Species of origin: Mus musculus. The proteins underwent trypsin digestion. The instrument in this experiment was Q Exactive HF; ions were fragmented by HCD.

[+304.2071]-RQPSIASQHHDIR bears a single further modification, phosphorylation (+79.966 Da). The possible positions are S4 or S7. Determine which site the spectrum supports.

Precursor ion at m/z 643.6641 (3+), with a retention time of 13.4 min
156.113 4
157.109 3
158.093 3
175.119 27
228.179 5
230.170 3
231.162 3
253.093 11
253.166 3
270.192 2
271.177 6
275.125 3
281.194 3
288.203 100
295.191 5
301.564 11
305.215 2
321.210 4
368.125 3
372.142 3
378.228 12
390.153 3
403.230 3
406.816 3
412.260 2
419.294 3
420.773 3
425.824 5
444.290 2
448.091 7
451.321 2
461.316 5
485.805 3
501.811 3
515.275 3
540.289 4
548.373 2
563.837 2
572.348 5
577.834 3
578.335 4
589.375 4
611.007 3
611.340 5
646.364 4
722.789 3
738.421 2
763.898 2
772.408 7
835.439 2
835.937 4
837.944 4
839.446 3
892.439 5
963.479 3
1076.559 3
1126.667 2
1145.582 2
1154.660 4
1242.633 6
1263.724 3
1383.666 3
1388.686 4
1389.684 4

The modified residue is S4: [+304.2071]-RQPS[+79.9663]IASQHHDIR. y7+ at 892.439, y8+ at 963.479 and y9+ at 1076.559 can be matched with the modification on S4, but not with it on S7.

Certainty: firm, 99%
Peak identities: y1-H2O+ = 157.109 | y1-NH3+ = 158.093 | y1+ = 175.119 | b1++ = 231.162 | int. HD = 253.093 | y2-H2O+ = 270.192 | y2-NH3+ = 271.177 | int. HH = 275.125 | y2+ = 288.203 | b2++ = 295.191 | whole tag = 305.215 | b4-H3PO4++ = 378.228 | int. HHD = 390.153 | y3+ = 403.230 | b1+ = 461.316 | y4+ = 540.289 | b2-NH3+ = 572.348 | b8-H3PO4++ = 577.834 | b8-H3PO4++ isotope = 578.335 | b2+ = 589.375 | precursor-H3PO4+++ = 611.007 | precursor-H3PO4+++ isotope = 611.340 | b9-H3PO4++ = 646.364 | b11-H3PO4++ = 772.408 | y7+ = 892.439 | y8+ = 963.479 | y9+ = 1076.559 | y10-H3PO4+ = 1145.582 | b8-H3PO4+ = 1154.660 | y11-H3PO4+ = 1242.633